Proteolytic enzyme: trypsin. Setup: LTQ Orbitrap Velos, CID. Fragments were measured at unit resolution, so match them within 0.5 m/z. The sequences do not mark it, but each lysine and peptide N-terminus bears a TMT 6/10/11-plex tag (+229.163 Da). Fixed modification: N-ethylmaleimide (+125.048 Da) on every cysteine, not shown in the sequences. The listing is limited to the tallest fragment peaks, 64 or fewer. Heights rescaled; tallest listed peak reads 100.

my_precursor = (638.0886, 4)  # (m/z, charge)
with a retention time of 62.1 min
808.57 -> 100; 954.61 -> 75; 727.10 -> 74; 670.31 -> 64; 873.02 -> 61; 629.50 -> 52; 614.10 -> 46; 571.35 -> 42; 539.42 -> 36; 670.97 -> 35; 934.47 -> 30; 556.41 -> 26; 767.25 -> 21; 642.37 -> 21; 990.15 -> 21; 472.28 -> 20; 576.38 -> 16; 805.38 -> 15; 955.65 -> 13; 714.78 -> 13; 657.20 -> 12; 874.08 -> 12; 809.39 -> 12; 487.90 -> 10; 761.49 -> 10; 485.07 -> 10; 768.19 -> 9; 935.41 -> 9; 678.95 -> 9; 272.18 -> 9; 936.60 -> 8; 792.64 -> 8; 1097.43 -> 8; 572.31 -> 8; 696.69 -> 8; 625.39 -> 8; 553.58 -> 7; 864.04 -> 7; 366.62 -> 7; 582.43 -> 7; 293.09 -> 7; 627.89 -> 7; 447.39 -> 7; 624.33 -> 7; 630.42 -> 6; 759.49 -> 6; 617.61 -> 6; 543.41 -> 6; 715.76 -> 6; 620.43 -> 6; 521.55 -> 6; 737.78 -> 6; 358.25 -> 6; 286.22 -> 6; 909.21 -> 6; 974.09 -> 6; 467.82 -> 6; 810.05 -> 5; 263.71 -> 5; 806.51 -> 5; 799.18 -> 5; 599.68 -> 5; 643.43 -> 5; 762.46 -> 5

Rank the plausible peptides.
QNVAYEYLCHLEEAKR (high, 99%)

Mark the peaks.
b1 at 358.25; b2 at 472.28; y9^3 at 485.07; y6^2 at 487.90; y10^3 at 539.42; a3 at 543.41; y7^2 at 556.41; b3 at 571.35; b3 isotope at 572.31; b4-H2O at 624.33; b4-NH3 at 625.39; b4 at 642.37; b4 isotope at 643.43; y8^2 at 670.31; y9^2 at 727.10; b15^3 at 792.64; b5 at 805.38; b5 isotope at 806.51; y10^2 at 808.57; y11^2 at 873.02; b6 at 934.47; b6 isotope at 935.41; y12^2 at 954.61; b13^2 at 974.09; y13^2 at 990.15; b7 at 1097.43

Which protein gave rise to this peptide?
Ras GTPase-activating-like protein IQGAP1 (Iqgap1, Q9JKF1), residues 37 to 52; it is shared, with other genes numbering 1.

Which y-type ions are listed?
y6, y7, y8, y9, y10, y11, y12 and y13.

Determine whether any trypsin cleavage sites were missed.
No cut occurred after K15, so the count is 1.

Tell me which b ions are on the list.
b1, b2, b3, b4, b5, b6, b7, b13 and b15.